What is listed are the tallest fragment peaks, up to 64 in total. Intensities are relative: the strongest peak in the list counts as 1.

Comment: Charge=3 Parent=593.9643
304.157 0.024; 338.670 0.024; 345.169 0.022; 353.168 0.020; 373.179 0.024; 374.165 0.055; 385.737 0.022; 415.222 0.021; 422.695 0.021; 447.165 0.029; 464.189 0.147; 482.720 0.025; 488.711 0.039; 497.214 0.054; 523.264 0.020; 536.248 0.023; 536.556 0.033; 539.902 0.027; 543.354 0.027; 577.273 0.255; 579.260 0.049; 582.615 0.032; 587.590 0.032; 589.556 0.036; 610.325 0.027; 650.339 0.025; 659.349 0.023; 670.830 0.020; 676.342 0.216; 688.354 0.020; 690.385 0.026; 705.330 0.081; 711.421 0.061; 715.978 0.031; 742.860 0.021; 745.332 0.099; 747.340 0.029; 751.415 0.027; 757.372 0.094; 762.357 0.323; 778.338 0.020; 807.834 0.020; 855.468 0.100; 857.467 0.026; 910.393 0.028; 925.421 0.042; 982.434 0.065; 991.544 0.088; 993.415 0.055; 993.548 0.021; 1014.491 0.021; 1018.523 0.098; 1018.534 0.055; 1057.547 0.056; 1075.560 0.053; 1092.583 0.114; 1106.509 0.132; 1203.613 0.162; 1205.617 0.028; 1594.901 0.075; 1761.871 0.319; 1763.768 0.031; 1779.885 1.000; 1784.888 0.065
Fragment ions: 304.16: y2+, 353.17: y5++, 447.17: y3-NH3+, 464.19: y3+, 482.72: y8-H2O++, 577.27: y4+, 650.34: b11-NH3++, 705.33: y5+, 711.42: b5+, 745.33: y6-NH3+, 762.36: y6+, 855.47: b7+, 925.42: y7+, 982.43: y8+, 1018.53: b8+, 1057.55: b9-H2O+, 1075.56: b9+, 1203.61: b10+, 1779.89: prec+
First choice: VLHK(hib)FSGYGQLC(cam)ER (0.90)
Mods: hydroxyisobutyrylation on K4 and carbamidomethylation on C12; Chemical formula: C79H122N22O23S; Theoretical neutral mass: 1778.8774 Da; Mass error: -3.5 ppm; Cleavages seen: 8 of 13

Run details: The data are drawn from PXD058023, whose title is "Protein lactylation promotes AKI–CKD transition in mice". The biological material was derived from Mus musculus. Recorded for this sample: material: kidney. The sample was digested using trypsin. The peptides were measured on timsTOF Pro. Where isotope peaks gave a fragment's charge, it was converted to its singly charged m/z.